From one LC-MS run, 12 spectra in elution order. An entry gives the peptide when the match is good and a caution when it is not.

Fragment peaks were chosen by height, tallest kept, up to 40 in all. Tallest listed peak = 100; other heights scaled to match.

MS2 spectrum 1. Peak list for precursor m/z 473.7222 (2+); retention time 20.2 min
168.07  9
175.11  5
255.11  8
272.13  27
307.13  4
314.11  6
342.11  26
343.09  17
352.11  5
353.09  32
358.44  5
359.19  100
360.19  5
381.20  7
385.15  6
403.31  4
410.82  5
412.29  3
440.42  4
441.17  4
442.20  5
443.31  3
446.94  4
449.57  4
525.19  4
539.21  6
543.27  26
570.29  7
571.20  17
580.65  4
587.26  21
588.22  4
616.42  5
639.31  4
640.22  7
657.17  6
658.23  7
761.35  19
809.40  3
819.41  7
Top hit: QGC[Propionamide]DISPR (confidence 75%)
Marked peaks: 168.07 -> b2-H2O; 175.11 -> y1; 255.11 -> y2-NH3; 272.13 -> y2; 342.11 -> b3-H2O; 359.19 -> y3; 381.20 -> y6++; 571.20 -> b5-NH3; 587.26 -> y5; 588.22 -> b5; 657.17 -> b6-H2O; 658.23 -> b6-NH3; 761.35 -> y6

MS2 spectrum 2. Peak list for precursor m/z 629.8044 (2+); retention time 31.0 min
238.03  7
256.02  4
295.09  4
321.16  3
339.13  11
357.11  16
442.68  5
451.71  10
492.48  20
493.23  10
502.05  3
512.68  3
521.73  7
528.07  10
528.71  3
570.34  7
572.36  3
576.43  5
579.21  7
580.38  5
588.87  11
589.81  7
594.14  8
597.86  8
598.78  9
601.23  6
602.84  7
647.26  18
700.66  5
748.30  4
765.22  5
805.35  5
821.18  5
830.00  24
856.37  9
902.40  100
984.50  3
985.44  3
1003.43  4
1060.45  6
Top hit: TPGTPGTPS[Formyl]YPR (confidence 80%)
Marked peaks: 238.03 -> b3-H2O; 256.02 -> b3; 339.13 -> b4-H2O; 357.11 -> b4; 442.68 -> y8-H2O++; 451.71 -> y8++; 493.23 -> b6-H2O; 521.73 -> y10-H2O++; 579.21 -> y11++; 594.14 -> b7-H2O; 647.26 -> y5; 748.30 -> y6; 805.35 -> y7; 902.40 -> y8; 1003.43 -> y9; 1060.45 -> y10

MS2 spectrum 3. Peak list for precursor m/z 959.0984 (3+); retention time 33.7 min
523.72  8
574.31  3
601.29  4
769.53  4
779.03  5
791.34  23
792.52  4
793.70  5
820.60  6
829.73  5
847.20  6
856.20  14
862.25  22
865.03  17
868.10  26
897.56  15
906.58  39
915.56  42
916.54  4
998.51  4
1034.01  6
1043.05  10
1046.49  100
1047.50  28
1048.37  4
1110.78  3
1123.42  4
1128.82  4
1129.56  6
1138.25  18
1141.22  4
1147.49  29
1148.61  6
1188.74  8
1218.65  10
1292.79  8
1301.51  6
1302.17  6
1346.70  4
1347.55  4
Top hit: GSEPETPSEKVEGSN[Deamidated]GAATPSAPVC[Carbamidomethyl]GSGSK (confidence 80%)
Marked peaks: 523.72 -> y11++; 574.31 -> y12++; 601.29 -> b6; 791.34 -> y8; 792.52 -> y8 M+1; 856.20 -> b18-H2O++ or b18-NH3++; 862.25 -> y9 or y27-H2O+++; 865.03 -> b18++; 868.10 -> y19++ or y27+++; 906.58 -> b19-H2O++; 915.56 -> b19++; 998.51 -> b21-H2O++; 1034.01 -> b22-H2O++; 1043.05 -> b22++; 1046.49 -> y11; 1047.50 -> y11 M+1; 1123.42 -> b11-H2O; 1138.25 -> y24++; 1141.22 -> b24++; 1147.49 -> y12; 1148.61 -> y12 M+1; 1188.74 -> y25++; 1218.65 -> y13; 1292.79 -> y27-H2O++ or b27++; 1301.51 -> y27++; 1346.70 -> y15; 1347.55 -> y15 M+1

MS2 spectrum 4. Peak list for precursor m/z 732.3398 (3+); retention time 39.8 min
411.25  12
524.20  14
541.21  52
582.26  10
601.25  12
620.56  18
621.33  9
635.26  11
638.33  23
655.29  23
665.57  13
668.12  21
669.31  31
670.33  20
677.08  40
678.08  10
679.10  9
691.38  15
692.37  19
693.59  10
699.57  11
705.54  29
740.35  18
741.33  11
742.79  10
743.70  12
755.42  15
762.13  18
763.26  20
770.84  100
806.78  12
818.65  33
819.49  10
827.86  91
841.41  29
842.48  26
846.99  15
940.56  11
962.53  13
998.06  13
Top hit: NAQNINPSSSQNS[Dehydrated]QNFATYK (confidence 20%); else NAQNINPSSS[Dehydrated]QNSQNFATYK (confidence 10%); else NAQNINPSSSQNSQNFAT[Dehydrated]YK (confidence 5%)
Marked peaks under the best match: 411.25 -> y3; 524.20 -> b5-NH3; 541.21 -> b5; 635.26 -> y11++; 638.33 -> b6-NH3; 655.29 -> b6; 770.84 -> y14++; 827.86 -> y15++; 940.56 -> y8

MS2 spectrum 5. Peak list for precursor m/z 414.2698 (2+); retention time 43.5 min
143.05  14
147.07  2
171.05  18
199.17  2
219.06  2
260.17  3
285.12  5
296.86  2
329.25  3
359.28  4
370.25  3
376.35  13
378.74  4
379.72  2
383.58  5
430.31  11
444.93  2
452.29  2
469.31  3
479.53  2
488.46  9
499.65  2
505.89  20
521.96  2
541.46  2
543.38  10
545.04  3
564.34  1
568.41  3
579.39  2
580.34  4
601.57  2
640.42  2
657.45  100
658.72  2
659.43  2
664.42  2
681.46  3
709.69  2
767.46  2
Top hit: AVNLAVLK (confidence 99%)
Formula: C38H70N10O10
Explained intensity: 68%
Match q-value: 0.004
Residues whose order the peaks leave open: none
Marked peaks: 143.05 -> a2; 147.07 -> y1; 171.05 -> b2; 260.17 -> y2; 285.12 -> b3; 329.25 -> y6++; 359.28 -> y3; 378.74 -> y7++; 430.31 -> y4; 452.29 -> b5-NH3; 469.31 -> b5; 543.38 -> y5; 568.41 -> b6; 640.42 -> y6-NH3; 657.45 -> y6; 664.42 -> b7-NH3; 681.46 -> b7

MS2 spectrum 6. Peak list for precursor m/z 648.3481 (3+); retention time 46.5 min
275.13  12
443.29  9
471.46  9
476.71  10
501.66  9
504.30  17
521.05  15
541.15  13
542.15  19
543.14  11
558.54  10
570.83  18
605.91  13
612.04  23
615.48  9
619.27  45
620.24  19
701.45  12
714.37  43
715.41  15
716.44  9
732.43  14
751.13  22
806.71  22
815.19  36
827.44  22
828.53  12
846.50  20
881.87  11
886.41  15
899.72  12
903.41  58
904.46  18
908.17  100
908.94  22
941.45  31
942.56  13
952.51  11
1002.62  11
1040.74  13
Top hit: KWQVTAINVGNIN[Deamidated]NDKK (confidence 80%); else KWQVTAINVGNINN[Deamidated]DKK (confidence 15%)
Marked peaks under the best match: 275.13 -> y2; 443.29 -> b3 or y8-H2O++; 471.46 -> b8++; 501.66 -> y9++; 504.30 -> y4; 521.05 -> b9++; 542.15 -> b4; 615.48 -> y11++; 619.27 -> y5; 620.24 -> y5 M+1; 701.45 -> y13++; 714.37 -> b6; 715.41 -> b6 M+1; 732.43 -> y6; 751.13 -> y14++; 815.19 -> y15++; 827.44 -> b7; 828.53 -> b7 M+1; 846.50 -> y7; 886.41 -> y8-NH3; 903.41 -> y8; 904.46 -> y8 M+1; 908.17 -> y16++; 941.45 -> b8; 942.56 -> b8 M+1; 1002.62 -> y9

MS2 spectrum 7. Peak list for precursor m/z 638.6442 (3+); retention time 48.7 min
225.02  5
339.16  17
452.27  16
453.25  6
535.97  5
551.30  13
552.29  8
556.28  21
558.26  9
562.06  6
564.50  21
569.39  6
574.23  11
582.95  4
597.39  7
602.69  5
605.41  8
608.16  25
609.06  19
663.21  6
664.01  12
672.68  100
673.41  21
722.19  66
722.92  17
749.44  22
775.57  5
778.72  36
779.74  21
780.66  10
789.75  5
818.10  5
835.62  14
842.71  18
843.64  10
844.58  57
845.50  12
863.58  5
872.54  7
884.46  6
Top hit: AVVN[Deamidated]GYSASDTVGAGFAQAK (confidence 45%)
Marked peaks: 564.50 -> y5; 605.41 -> b6; 749.44 -> y8; 863.58 -> y18-H2O++; 872.54 -> y18++; 884.46 -> b19++

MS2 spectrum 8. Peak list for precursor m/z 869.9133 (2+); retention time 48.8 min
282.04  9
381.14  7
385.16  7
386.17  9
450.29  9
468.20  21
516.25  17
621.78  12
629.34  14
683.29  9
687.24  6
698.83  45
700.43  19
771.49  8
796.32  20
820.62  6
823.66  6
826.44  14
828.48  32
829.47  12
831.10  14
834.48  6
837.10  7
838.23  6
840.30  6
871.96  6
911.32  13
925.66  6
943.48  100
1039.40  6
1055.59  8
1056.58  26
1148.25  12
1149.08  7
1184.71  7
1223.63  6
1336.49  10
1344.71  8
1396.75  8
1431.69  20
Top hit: FC[Carbamidomethyl]SC[Carbamidomethyl]QLN[Deamidated]GAALIQQK (confidence 98%)
Formula: C73H119N21O24S2
Explained intensity: 61%
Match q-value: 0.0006
Residues whose order the peaks leave open: F1-C2, Q13-K15
Marked peaks: 385.16 -> y3-H2O; 386.17 -> y3-NH3 or y7++; 516.25 -> y4; 629.34 -> y5; 683.29 -> b5; 700.43 -> y6; 771.49 -> y7; 796.32 -> b6; 828.48 -> y8; 829.47 -> y8 M+1; 911.32 -> b7; 943.48 -> y9; 1039.40 -> b9; 1056.58 -> y10; 1184.71 -> y11; 1223.63 -> b11; 1336.49 -> b12; 1344.71 -> y12; 1431.69 -> y13

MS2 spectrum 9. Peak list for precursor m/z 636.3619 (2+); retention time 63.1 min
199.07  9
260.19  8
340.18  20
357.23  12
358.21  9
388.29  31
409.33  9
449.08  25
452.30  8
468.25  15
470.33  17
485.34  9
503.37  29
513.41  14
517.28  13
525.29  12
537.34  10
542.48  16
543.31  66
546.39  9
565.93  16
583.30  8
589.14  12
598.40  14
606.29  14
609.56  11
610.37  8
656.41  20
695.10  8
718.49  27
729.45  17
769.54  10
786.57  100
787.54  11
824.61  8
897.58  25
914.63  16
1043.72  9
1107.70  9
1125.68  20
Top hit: [Formyl]-LSEQGILDKLK (confidence 90%)
Formula: C56H98N14O19
Explained intensity: 66%
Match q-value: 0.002
Residues whose order the peaks leave open: none
Marked peaks: 260.19 -> y2; 340.18 -> b3-H2O; 358.21 -> b3; 388.29 -> y3; 468.25 -> b4-H2O; 485.34 -> y4-H2O; 503.37 -> y4; 525.29 -> b5-H2O; 543.31 -> b5; 565.93 -> y10++; 598.40 -> y5-H2O; 656.41 -> b6; 729.45 -> y6; 769.54 -> b7 or y7-NH3; 786.57 -> y7; 787.54 -> y7 M+1; 897.58 -> y8-NH3; 914.63 -> y8; 1043.72 -> y9; 1107.70 -> b10-H2O; 1125.68 -> b10

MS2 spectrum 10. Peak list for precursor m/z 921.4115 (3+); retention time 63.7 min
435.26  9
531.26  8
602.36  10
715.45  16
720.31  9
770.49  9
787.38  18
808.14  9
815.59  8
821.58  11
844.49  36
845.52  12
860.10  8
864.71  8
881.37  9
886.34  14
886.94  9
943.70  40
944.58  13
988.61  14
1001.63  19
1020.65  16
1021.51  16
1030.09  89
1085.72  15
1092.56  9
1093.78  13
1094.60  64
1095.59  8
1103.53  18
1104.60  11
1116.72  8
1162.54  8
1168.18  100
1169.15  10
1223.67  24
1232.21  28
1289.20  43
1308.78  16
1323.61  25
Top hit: NANQFEGN[Deamidated]DRYEGYC[Carbamidomethyl]VELAAEIAK (confidence 85%)
Formula: C118H176N32O43S
Explained intensity: 76%
Residues whose order the peaks leave open: N1-A2, N8-D9, R10-E12, G13-Y14, A20-A23
Marked peaks: 531.26 -> y5; 602.36 -> y6; 715.45 -> y7; 720.31 -> b12++; 821.58 -> b14-H2O++; 844.49 -> y8; 845.52 -> y8 M+1; 860.10 -> y22+++; 886.34 -> y15++; 943.70 -> y9; 944.58 -> y9 M+1; 1001.63 -> y17++; 1030.09 -> y18++; 1085.72 -> y19-H2O++ or y10-H2O; 1094.60 -> y19++; 1103.53 -> y10; 1104.60 -> y10 M+1; 1116.72 -> b19++; 1168.18 -> y20++; 1232.21 -> y21++; 1289.20 -> y22++; 1308.78 -> b23++; 1323.61 -> y12

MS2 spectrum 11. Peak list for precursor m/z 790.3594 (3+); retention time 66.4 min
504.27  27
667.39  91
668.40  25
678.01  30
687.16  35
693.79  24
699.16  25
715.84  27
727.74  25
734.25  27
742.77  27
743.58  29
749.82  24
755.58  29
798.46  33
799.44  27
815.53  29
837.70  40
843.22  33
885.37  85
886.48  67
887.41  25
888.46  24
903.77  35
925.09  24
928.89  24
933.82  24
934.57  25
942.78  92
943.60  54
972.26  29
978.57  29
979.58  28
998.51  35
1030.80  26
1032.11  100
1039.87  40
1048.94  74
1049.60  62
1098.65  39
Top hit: DASPGGPGGPGFASTDISMYTLS[Formyl]R (confidence 25%); else DASPGGPGGPGFASTDISMYT[Formyl]LSR (confidence 15%)
Marked peaks under the best match: 504.27 -> y4; 667.39 -> y5; 668.40 -> y5 M+1; 687.16 -> y12++; 742.77 -> b17++; 798.46 -> y6; 837.70 -> y15++; 885.37 -> y7; 933.82 -> b20++ or y18-H2O++; 942.78 -> y18++; 998.51 -> y8; 1048.94 -> y21++

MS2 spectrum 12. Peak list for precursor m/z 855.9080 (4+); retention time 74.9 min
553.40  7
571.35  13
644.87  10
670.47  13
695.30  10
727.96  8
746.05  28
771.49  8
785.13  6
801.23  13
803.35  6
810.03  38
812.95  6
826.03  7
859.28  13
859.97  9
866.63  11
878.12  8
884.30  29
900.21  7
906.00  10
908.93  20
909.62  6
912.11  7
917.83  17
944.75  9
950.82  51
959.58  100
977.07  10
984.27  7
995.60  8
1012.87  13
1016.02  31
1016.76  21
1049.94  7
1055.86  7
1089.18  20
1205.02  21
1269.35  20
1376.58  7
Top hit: GVVESVVTIEDDFITVVQTTTDEGES[Formyl]GSHSVR (confidence 30%); else GVVESVVTIEDDFITVVQTTT[Formyl]DEGESGSHSVR (confidence 20%); else GVVESVVTIEDDFITVVQTTTDEGESGS[Formyl]HSVR (confidence 15%); else GVVESVVTIEDDFITVVQTTTDEGESGSHS[Formyl]VR (confidence 15%)
Marked peaks under the best match: 553.40 -> b6-H2O; 571.35 -> b6; 644.87 -> y12++; 670.47 -> b7; 695.30 -> y13++; 746.05 -> y14++; 771.49 -> b8; 810.03 -> y15++; 859.28 -> y16++; 866.63 -> b9-H2O; 884.30 -> y24+++ or b9; 908.93 -> y17++; 917.83 -> y25+++; 950.82 -> y26+++; 959.58 -> y18++; 995.60 -> b10-H2O; 1012.87 -> y28+++; 1016.02 -> y19++; 1016.76 -> b19++; 1055.86 -> y29+++; 1089.18 -> y30+++; 1205.02 -> y22++; 1269.35 -> y23++; 1376.58 -> y25++

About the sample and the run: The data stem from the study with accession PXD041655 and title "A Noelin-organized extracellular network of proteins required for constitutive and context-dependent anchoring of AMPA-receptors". The study's record names Mus musculus and Rattus norvegicus. Sample details: method: Orbitrap Elite, nanoLC-MS/MS, CID top-10, positive; genotype: wild type; treatment: affinity purification with anti-GluA1-4 antibody mix. The protein sample was treated with trypsin for digestion. Fragmentation method: CID. Fragment m/z values are accurate only to about 0.5.